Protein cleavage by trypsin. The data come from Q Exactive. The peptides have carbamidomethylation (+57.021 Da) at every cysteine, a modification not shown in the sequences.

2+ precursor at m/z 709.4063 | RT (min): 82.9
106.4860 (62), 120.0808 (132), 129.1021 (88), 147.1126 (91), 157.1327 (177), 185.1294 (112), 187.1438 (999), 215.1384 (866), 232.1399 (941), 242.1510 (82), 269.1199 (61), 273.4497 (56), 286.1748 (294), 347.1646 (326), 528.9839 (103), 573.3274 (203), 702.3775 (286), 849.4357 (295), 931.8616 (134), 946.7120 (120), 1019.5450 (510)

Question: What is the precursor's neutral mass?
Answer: The expression (m/z − 1.00728) × 2 evaluates to 1416.798 Da.

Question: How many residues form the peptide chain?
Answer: It has 13 residues.

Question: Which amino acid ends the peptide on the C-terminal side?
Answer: R (arginine).

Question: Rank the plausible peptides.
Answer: TLALGLFELIN[+0.9840]GR [99%]

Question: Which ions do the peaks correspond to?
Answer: a2 187.14; y2 232.14; b2 215.14; y9 1019.55; y3 347.16; y7 849.44; b3 286.17; y6 702.38; y5 573.33; int(LA-CO) 157.13; imm. F 120.08; int(LA) 185.13

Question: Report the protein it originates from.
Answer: Maltose/maltodextrin transport system permease protein MalG (HMPREF9195_02126, A0AA87TFN9, Treponema medium), residues 241 to 253.

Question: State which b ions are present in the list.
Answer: b2 and b3.

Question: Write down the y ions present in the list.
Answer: y2, y3, y5, y6, y7 and y9.